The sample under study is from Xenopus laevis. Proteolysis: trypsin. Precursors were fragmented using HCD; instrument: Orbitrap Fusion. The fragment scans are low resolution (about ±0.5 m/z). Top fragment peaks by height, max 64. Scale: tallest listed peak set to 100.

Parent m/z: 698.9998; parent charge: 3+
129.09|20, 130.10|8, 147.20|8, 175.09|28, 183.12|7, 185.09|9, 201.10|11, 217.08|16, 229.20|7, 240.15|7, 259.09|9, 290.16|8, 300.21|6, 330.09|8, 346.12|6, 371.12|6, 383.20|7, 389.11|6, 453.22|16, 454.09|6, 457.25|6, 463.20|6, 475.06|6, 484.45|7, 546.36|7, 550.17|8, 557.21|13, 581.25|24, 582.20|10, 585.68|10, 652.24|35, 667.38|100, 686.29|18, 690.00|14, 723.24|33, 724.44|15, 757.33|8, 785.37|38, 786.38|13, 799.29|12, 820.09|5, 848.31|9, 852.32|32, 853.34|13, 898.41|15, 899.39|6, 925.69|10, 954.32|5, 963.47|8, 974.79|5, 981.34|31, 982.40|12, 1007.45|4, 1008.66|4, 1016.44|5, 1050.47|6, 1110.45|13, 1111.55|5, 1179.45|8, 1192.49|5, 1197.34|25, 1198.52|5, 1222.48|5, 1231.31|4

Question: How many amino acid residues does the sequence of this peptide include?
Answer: 18 residues long.

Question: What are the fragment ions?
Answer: y1 at 175.09, a2 at 201.10, b2 at 229.20, y2 at 290.16, y3 at 453.22, y3 iso1 at 454.09, y4 at 581.25, y4 iso1 at 582.20, y5 at 652.24, b6 at 686.29, y6 at 723.24, a7 at 757.33, b7 at 785.37, b7 iso1 at 786.38, y7 at 852.32, y7 iso1 at 853.34, b8 at 898.41, b8 iso1 at 899.39, y8 at 981.34, y8 iso1 at 982.40, y9 at 1110.45, y9 iso1 at 1111.55, y10-18 at 1179.45, y10 at 1197.34, y10 iso1 at 1198.52

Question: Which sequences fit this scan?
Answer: VEKEEAVISEEEAAQYDR
Estimated confidence: confident, 99%
Also possible: none

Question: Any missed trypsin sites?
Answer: Missed cleavages: 1; C-terminal to K3.

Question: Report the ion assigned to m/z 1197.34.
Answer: What appears at m/z 1197.34 is y10, namely the last 10 residues (SEEEAAQYDR), charge 1+.

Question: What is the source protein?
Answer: SUMO-activating enzyme subunit 1 (sae1, Q8JGT5), residues 2 to 19; number of other genes with the same peptide: 1.